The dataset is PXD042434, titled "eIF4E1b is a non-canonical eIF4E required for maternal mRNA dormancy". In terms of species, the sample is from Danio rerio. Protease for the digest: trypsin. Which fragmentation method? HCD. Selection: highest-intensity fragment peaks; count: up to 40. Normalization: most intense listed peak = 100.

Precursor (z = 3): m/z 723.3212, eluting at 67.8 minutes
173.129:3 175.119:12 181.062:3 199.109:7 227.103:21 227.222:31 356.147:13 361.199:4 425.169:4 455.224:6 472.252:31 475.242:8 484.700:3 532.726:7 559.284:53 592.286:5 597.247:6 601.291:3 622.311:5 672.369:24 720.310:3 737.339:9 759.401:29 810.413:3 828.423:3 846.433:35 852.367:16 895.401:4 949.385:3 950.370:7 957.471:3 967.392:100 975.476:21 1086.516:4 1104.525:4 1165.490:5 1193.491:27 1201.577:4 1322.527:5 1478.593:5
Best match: RGFNFDDDPEESSLSPAER
Estimated confidence: 0.99
Also possible: -
Formula: C91H134N26O36 | Monoisotopic mass: 2166.9454 Da | Mass error: -1.7 ppm | Explained intensity: 91% | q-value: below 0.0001 | Protein: Synaptosomal-associated protein 29 isoform X1 (snap29, A0AC58G757) | Protein's organism: Danio rerio | Residues the ladder does not order: R1-F3, P16-E18
Peak annotations: 967.392 b(8)+ | 559.284 y(5)+ | 846.433 y(8)+ | 472.252 y(4)+ | 759.401 y(7)+ | 1193.491 b(10)+ | 672.369 y(6)+ | 975.476 y(9)+ | 227.103 int(PE) | 852.367 b(7)+ | 356.147 int(PEE) | 175.119 y(1)+ | 737.339 b(6)+ | 475.242 b(4)+ | 199.109 int(PE-CO) | 950.370 b(8)-NH3+ | 532.726 b(9)++ | 597.247 b(10)++ | 455.224 y(4)-NH3+ | 622.311 b(5)+ | 1322.527 b(11)+ | 592.286 y(11)-H2O++ | 1478.593 b(13)-H2O+ | 1165.490 a(10)+ | 1104.525 y(10)+ | 1086.516 y(10)-H2O+ | 361.199 b(3)+ | 1201.577 y(11)+ | 949.385 b(8)-H2O+ | 957.471 y(9)-H2O+ | 601.291 y(11)++ | 828.423 y(8)-H2O+ | 720.310 b(6)-NH3+